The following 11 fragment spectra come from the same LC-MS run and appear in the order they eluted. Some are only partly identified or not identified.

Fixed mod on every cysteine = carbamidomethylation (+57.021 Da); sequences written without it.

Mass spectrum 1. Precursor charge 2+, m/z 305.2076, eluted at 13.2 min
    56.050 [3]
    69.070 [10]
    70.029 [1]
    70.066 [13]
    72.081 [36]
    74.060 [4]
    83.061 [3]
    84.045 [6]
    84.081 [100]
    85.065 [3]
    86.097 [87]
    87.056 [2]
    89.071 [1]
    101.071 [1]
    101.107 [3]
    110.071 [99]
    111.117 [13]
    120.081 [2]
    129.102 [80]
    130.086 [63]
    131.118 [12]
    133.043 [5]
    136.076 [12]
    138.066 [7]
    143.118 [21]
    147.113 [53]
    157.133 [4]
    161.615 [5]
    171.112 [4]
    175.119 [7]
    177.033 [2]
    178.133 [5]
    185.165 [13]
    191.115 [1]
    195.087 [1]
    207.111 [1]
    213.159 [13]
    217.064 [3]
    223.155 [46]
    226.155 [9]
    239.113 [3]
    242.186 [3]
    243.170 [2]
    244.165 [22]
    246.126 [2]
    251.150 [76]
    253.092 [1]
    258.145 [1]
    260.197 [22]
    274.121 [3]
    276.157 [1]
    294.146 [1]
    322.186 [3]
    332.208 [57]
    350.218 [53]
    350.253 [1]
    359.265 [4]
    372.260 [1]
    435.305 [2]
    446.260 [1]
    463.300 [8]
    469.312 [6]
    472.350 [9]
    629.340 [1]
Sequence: not identified
Neutral mass: 608.401 Da

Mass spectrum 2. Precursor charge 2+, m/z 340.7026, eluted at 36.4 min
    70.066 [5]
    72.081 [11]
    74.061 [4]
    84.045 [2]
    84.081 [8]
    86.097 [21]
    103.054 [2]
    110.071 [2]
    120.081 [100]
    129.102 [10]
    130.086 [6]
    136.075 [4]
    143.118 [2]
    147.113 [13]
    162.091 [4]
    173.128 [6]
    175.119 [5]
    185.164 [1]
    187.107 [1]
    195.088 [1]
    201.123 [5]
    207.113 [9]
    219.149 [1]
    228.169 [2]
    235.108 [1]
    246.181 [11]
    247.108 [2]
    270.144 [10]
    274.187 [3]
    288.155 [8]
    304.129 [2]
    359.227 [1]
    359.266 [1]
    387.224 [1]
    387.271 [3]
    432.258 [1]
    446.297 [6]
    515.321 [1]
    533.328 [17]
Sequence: no confident match
Neutral mass: 679.391 Da

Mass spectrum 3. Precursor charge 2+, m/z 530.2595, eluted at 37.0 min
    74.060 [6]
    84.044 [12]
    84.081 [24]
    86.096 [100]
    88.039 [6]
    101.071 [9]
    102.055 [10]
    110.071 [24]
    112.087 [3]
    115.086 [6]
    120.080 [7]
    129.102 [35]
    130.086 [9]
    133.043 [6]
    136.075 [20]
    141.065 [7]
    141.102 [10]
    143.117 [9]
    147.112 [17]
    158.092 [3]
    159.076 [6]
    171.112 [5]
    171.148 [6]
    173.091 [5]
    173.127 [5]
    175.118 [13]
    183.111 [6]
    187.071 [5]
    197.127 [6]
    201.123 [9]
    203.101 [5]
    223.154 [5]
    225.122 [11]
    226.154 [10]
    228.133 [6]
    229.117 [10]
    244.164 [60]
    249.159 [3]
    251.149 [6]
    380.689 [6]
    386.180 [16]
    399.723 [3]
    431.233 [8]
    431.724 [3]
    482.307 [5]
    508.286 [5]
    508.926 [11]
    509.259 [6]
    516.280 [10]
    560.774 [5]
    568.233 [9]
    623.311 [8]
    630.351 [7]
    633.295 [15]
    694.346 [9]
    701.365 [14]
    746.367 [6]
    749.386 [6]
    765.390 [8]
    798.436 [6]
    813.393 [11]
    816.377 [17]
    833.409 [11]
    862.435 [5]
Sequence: TFHISDDPK
Probability correct: 25%
Neutral mass: 1058.504 Da
Ions assigned: imm. L/I (86.096), y2 (244.164), y1-H2O (129.102), imm. K-NH3 (84.081), imm. H (110.071), y1 (147.112), b3 (386.180), y2-H2O (226.154), y1-NH3 (130.086), imm. F (120.080), a1 (74.060), imm. D (88.039)

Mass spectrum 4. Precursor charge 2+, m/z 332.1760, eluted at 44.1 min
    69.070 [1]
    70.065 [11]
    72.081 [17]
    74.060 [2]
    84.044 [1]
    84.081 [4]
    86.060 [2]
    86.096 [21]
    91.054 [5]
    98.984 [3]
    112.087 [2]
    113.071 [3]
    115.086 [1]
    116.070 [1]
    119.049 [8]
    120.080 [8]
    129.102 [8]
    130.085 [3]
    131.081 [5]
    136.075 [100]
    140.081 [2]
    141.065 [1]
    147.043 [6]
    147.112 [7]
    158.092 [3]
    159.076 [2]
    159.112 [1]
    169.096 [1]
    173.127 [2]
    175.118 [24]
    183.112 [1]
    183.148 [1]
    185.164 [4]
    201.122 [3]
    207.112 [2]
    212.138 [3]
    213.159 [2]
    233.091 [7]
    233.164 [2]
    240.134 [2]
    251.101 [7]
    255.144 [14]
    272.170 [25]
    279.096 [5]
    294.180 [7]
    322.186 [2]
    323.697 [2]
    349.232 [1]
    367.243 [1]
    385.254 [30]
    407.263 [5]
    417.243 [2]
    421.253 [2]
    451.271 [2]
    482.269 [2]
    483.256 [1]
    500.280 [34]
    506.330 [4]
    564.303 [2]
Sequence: unassigned
Neutral mass: 662.337 Da

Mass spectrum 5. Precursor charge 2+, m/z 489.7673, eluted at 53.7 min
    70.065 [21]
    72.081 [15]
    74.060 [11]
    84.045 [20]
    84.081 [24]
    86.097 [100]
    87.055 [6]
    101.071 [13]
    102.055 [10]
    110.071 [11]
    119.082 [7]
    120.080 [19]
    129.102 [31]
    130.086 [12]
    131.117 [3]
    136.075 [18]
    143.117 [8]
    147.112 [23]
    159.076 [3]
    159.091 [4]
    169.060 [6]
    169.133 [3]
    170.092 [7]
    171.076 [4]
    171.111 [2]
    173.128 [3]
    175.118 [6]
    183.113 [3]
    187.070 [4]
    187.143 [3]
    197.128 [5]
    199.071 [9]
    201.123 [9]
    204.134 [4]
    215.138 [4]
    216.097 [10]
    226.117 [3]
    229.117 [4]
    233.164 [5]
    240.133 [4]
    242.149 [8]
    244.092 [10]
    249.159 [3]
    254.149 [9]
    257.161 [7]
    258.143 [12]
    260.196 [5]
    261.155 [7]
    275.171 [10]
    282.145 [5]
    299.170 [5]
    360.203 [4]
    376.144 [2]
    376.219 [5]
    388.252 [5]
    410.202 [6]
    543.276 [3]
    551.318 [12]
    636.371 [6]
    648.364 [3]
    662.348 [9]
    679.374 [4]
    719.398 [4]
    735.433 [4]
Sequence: EGIQYLQK
Probability correct: 98%
PTMs: none | Formula: C44H71N11O14 | Theoretical neutral mass: 977.5182 Da | Precursor mass error: +1.9 ppm | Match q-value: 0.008 | Neutral mass: 977.520 Da
Ions assigned: imm. L/I (86.097), y1-H2O (129.102), imm. K-NH3 (84.081), y1 (147.112), imm. E-H2O (84.045), imm. Y (136.075), imm. Q (101.071), y4 (551.318), y1-NH3 (130.086), y2-NH3 (258.143), a1 (102.055), y2 (275.171), y5-NH3 (662.348), y2-H2O (257.161), b2-H2O (169.060), b4-H2O (410.202), b3-H2O (282.145), y3 (388.252), int. GIQ (299.170), y5 (679.374), b2 (187.070), a2 (159.076)

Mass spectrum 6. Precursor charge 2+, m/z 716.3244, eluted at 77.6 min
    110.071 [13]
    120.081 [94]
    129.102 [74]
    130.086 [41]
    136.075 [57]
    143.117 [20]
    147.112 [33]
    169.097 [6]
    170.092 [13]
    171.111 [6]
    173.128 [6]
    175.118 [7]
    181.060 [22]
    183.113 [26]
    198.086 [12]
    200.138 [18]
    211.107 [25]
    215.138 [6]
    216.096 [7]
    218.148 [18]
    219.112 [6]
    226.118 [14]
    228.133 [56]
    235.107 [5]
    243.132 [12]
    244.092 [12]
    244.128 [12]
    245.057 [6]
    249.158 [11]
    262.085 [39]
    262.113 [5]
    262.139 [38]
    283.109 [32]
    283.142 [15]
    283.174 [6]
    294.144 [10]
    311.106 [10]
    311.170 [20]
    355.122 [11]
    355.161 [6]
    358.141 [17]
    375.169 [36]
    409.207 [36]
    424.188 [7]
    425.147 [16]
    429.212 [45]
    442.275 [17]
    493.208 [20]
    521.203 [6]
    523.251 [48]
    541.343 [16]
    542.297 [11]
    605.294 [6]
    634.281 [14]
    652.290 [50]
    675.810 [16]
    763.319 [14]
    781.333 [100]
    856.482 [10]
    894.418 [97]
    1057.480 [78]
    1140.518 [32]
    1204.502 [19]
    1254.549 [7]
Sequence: none found
Neutral mass: 1430.634 Da

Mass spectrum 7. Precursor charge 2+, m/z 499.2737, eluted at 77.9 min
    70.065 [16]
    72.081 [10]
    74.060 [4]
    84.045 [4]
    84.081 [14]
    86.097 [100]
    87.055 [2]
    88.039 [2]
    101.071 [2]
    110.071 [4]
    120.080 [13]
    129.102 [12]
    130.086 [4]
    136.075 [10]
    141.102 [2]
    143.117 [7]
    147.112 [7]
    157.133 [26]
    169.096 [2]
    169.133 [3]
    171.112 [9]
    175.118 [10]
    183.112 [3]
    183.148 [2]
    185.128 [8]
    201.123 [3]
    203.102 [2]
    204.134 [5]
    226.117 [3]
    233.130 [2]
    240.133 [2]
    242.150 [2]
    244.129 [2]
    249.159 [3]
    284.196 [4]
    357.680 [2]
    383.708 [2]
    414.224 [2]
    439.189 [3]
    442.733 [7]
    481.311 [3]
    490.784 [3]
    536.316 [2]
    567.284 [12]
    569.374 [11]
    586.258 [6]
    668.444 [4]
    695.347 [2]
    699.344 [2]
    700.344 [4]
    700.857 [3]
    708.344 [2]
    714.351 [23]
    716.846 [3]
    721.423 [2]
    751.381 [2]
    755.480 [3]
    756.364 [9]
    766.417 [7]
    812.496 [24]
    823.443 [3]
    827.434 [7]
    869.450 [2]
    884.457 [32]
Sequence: none found
Neutral mass: 996.533 Da
Several fragments fit a peptide of similar m/z: ALGSVAPLLR (2+), giving y1 (175.118), b2 (185.128), b3 (242.150), y5 (569.374), y6 (668.444), y7 (755.480), y8 (812.496)

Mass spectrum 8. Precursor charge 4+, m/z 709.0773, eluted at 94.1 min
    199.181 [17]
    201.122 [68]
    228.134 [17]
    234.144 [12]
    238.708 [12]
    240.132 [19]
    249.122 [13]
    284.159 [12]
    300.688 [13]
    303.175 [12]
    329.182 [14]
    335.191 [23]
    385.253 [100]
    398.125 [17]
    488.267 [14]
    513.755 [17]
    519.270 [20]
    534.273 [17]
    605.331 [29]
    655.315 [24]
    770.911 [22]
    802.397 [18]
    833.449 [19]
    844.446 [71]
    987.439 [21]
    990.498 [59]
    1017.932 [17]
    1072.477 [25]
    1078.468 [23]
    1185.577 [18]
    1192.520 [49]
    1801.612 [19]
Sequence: unknown
Neutral mass: 2832.280 Da

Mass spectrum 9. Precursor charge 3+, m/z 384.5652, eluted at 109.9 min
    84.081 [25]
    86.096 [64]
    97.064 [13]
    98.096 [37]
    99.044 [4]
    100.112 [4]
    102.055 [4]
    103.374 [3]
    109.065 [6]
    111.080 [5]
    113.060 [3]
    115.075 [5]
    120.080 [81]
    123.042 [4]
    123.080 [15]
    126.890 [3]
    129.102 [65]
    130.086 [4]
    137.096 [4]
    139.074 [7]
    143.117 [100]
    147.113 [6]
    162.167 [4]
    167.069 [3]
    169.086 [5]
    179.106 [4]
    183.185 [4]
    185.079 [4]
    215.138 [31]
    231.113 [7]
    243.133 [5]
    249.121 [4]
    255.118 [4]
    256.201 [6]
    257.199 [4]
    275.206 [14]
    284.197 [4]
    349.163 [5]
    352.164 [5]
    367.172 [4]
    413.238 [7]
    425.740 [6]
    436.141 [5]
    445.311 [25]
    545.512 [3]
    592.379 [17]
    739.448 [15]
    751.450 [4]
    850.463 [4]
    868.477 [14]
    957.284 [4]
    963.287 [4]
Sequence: none found
Neutral mass: 1150.674 Da

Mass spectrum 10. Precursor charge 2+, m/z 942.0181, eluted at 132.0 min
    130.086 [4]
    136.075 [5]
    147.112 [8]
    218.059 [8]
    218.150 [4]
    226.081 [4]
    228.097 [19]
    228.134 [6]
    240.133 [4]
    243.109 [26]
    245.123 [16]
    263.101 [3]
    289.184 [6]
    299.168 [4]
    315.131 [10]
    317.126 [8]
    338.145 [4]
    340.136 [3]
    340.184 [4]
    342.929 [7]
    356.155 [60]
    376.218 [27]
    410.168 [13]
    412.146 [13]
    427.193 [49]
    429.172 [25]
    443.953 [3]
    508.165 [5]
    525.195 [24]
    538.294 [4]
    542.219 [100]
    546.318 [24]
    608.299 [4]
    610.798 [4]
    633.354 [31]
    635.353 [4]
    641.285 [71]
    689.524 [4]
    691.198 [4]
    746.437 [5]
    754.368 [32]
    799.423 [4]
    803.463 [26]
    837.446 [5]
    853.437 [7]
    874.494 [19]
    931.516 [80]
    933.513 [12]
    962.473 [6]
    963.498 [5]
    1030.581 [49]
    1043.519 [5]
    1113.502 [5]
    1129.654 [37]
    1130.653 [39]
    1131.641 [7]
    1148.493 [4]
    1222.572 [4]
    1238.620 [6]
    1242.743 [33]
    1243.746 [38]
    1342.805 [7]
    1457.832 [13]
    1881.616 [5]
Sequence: no reliable match
Neutral mass: 1882.022 Da

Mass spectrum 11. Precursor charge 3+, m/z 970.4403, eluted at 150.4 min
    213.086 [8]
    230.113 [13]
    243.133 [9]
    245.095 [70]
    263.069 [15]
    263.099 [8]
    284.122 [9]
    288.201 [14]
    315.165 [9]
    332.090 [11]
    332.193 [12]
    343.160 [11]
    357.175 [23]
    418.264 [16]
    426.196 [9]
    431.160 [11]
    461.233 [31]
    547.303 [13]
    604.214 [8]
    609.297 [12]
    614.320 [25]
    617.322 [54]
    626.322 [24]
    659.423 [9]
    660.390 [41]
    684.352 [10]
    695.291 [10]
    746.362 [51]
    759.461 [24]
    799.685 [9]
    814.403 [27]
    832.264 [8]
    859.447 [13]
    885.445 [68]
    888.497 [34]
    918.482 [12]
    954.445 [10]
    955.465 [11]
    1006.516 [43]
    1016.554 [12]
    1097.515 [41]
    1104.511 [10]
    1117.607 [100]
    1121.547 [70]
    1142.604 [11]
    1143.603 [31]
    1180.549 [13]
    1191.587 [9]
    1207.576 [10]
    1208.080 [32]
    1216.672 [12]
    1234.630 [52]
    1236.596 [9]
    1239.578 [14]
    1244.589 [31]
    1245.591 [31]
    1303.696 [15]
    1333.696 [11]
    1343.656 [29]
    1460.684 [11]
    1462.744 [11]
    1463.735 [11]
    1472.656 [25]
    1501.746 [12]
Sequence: no reliable match
Neutral mass: 2908.299 Da

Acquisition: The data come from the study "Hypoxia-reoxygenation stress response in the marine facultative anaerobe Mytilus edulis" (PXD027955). Sampled organism(s): Mytilus edulis. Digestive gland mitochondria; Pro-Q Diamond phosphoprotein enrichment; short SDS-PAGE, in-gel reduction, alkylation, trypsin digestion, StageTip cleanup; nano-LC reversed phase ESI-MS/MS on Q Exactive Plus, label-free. The sample: material: digestive gland mitochondria; extract: phosphoprotein enrichment; treatment: hypoxia-reoxygenation (10 min anoxia, 15 min reoxygenation). Proteolysis was carried out with trypsin.